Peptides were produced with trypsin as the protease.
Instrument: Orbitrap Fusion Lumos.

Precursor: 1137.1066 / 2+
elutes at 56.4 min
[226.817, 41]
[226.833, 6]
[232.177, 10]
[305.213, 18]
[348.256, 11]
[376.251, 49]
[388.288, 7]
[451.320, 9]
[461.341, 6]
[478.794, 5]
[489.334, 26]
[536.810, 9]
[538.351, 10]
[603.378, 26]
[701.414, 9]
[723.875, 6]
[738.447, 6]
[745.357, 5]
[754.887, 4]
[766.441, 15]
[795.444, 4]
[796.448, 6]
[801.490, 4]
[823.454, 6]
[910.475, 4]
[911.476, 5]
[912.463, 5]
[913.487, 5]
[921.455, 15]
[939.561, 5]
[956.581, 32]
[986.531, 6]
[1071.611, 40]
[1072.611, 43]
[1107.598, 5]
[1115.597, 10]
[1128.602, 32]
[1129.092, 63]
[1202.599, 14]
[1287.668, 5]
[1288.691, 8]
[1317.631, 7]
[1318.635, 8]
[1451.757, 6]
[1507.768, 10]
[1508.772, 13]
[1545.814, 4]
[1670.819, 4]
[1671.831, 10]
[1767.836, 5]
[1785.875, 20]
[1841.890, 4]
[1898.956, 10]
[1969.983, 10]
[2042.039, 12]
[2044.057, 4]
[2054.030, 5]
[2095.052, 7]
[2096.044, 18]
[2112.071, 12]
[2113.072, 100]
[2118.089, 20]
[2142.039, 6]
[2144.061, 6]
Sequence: [TMTpro]-AINYGYTDDRVYSK[TMTpro]
Probability: 99%
Modified residues: a TMTpro tag on the N-terminus and a TMTpro tag on K14
Matched intensity: 46%
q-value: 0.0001
Precursor neutral mass: 2272.199 Da
Residues whose order the peaks leave open: T7-D8, R10-V11
Marked peaks:
[226.817, 41] (none)
[226.833, 6] (none)
[232.177, 10] (none)
[305.213, 18] (intact tag)
[348.256, 11] (a1+)
[376.251, 49] (b1+)
[388.288, 7] (none)
[451.320, 9] (y1+)
[461.341, 6] (a2+)
[478.794, 5] (none)
[489.334, 26] (b2+)
[536.810, 9] (none)
[538.351, 10] (y2+)
[603.378, 26] (b3+)
[701.414, 9] (y3+)
[723.875, 6] (none)
[738.447, 6] (a4+)
[745.357, 5] (none)
[754.887, 4] (none)
[766.441, 15] (b4+)
[795.444, 4] (none)
[796.448, 6] (none)
[801.490, 4] (none)
[823.454, 6] (b5+)
[910.475, 4] (none)
[911.476, 5] (none)
[912.463, 5] (none)
[913.487, 5] (none)
[921.455, 15] (none)
[939.561, 5] (y5-NH3+)
[956.581, 32] (y5+)
[986.531, 6] (b6+)
[1071.611, 40] (y6+)
[1072.611, 43] (y6+ M+1)
[1107.598, 5] (none)
[1115.597, 10] (none)
[1128.602, 32] (precursor-NH3++)
[1129.092, 63] (none)
[1202.599, 14] (b8+)
[1287.668, 5] (none)
[1288.691, 8] (none)
[1317.631, 7] (b9+)
[1318.635, 8] (b9+ M+1)
[1451.757, 6] (none)
[1507.768, 10] (y10+)
[1508.772, 13] (y10+ M+1)
[1545.814, 4] (none)
[1670.819, 4] (y11+)
[1671.831, 10] (none)
[1767.836, 5] (y12-NH3+)
[1785.875, 20] (none)
[1841.890, 4] (none)
[1898.956, 10] (none)
[1969.983, 10] (none)
[2042.039, 12] (none)
[2044.057, 4] (none)
[2054.030, 5] (none)
[2095.052, 7] (none)
[2096.044, 18] (none)
[2112.071, 12] (none)
[2113.072, 100] (none)
[2118.089, 20] (none)
[2142.039, 6] (none)
[2144.061, 6] (none)